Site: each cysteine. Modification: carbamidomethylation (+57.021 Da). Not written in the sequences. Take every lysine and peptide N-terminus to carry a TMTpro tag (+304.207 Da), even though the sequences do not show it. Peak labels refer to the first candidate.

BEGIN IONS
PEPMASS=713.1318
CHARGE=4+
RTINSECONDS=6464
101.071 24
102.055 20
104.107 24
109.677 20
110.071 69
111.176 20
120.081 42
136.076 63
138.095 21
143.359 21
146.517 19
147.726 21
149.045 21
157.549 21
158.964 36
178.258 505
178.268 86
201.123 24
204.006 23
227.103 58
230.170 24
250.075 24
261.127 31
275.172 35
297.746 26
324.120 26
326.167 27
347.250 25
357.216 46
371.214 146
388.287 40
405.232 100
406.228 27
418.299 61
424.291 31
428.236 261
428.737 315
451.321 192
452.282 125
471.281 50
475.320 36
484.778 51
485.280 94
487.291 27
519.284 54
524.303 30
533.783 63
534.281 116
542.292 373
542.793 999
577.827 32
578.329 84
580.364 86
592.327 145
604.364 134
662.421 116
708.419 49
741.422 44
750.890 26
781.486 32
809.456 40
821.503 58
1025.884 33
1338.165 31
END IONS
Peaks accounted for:
451.32	y1+
452.28	b1+
662.42	b3+
580.36	y2+
136.08	Y immonium
821.50	y4+
708.42	y3+
120.08	F immonium
809.46	b4+
424.29	a1+
524.30	y6++
101.07	Q immonium
102.06	E immonium
Interpretation: FPLM(+15.99)LDVYELCTPELQEK
Est. probability: 90%
Elemental formula: C117[13C]14H207N23[15N]4O38S2; Explained intensity: 16%; Protein's organism: Mus musculus; Order taken from the database: P2-L3, L5-T12, P13-E14

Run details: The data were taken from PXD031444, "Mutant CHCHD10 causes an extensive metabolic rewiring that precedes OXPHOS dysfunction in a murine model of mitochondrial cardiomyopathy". organism=Mus musculus. Conditions of this sample: material: heart. Protease for the digest: trypsin. Acquisition: HCD on Orbitrap Fusion Lumos.